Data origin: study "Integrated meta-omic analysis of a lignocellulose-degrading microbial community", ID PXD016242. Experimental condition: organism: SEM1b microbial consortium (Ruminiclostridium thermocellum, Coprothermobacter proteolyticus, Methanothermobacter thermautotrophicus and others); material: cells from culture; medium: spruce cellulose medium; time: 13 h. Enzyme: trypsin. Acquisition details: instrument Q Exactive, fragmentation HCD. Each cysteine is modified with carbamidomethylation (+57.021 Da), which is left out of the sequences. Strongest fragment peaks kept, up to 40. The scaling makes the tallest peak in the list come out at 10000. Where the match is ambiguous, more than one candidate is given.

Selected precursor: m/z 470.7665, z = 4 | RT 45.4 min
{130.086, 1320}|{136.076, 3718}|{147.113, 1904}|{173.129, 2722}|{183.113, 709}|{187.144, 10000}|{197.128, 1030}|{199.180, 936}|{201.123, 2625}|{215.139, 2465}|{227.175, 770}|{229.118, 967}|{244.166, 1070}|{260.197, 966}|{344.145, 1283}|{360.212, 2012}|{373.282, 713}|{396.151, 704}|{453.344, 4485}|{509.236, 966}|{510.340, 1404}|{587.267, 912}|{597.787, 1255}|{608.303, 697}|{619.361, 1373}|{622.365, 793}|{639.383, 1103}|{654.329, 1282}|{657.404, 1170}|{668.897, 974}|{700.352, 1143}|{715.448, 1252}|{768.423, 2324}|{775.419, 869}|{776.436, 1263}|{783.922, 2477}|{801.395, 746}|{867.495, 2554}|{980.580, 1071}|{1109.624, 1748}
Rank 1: none found
Neutral mass: 1879.037 Da